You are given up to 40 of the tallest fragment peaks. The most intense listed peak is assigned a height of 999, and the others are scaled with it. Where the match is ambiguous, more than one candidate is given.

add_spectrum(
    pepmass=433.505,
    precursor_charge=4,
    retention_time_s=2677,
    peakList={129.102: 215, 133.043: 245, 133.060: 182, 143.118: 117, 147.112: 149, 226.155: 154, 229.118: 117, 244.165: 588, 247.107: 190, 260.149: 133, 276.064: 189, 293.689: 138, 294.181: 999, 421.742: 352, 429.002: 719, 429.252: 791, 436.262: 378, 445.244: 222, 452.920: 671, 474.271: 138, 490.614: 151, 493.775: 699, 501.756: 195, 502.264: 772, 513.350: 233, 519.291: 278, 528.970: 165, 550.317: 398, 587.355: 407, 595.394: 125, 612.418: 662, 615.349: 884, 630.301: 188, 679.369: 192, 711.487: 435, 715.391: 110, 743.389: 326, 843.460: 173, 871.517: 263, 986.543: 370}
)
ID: QYK(me3)GIIDC(cam)VVRIPK
Chance of being right: 0.85
Other possibilities: another sequence or form (prob. 0.15)
Modifications: trimethylation on K3 and carbamidomethylation on C8
Molecular formula: C79H135N21O20S
Share of listed intensity explained: 74%
Peak annotations: 147.112: y1 | 244.165: y2 | 513.350: y4 | 612.418: y5 | 711.487: y6 | 871.517: y7 | 436.262: y7++ | 986.543: y8 | 493.775: y8++ | 550.317: y9++ | 519.291: b4 | 260.149: b4++ | 528.970: b13+++ | 129.102: y1-H2O | 226.155: y2-H2O | 595.394: y5-NH3 | 445.244: b3-NH3 | 502.264: b4-NH3 | 615.349: b5-NH3 | 843.460: b7-NH3 | 421.742: b7-H2O++ | 501.756: b8-H2O++ | 679.369: b11-NH3++ | 429.002: p-H2O++++ | 429.252: p-NH3++++ | 229.118: internal ID | 276.064: internal DC(cam) | 133.043: C(cam) immonium

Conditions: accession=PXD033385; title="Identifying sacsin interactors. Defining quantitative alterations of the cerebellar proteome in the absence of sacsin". Organisms in this study: Homo sapiens and Mus musculus. Conditions of this sample: strain: C57BL/6; material: cerebellum; genotype: wild type; extract: whole tissue lysate (8 M urea); method: Orbitrap Exploris 480. Protease: trypsin. Ion dissociation was performed by HCD.